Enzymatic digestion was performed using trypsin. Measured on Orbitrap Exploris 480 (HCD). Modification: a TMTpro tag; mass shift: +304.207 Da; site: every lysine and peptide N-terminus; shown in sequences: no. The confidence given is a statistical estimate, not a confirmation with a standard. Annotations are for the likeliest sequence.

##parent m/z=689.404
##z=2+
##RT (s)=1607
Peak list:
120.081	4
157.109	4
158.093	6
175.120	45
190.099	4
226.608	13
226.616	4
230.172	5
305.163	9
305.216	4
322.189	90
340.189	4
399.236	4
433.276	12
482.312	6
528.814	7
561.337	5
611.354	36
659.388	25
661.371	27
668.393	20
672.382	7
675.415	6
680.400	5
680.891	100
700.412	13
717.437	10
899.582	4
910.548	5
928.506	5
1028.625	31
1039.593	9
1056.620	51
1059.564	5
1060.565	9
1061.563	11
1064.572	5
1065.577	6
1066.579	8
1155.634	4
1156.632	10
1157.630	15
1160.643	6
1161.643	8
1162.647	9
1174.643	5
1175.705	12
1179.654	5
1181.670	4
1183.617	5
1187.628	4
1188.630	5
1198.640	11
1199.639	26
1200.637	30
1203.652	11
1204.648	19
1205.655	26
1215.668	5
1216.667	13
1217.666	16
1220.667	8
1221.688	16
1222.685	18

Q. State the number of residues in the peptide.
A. The peptide is 8 residues long.

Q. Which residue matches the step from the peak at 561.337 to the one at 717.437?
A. Subtraction gives 156.100, which matches the residue mass of arginine (R) (156.101).

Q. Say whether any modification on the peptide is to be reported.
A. Nope.

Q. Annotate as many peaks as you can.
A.
* 175.120 = y(1)
* 322.189 = y(2)
* 661.371 = y(5)
* 433.276 = b(1)
* 561.337 = b(2)
* 717.437 = b(3)
* 1056.620 = b(6)
* 528.814 = b(6) 2+
* 157.109 = y(1)-H2O
* 158.093 = y(1)-NH3
* 305.163 = y(2)-NH3
* 928.506 = y(7)-NH3
* 700.412 = b(3)-NH3
* 399.236 = b(4)-NH3 2+
* 910.548 = b(5)-NH3
* 1039.593 = b(6)-NH3
* 1028.625 = a(6)
* 680.400 = prec-H2O 2+
* 680.891 = prec-NH3 2+
* 340.189 = int(PLE)
* 120.081 = F immonium
* 305.216 = intact tag

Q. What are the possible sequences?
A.
  QQRPLEFR | very high, 99%

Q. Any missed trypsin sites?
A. Missed cleavages: none.

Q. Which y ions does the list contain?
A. y1, y2 and y5.

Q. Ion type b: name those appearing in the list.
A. b1, b2, b3 and b6.

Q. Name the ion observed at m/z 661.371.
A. Assignment for m/z 661.371: y(5), i.e. the last 5 residues (PLEFR), charge 1+.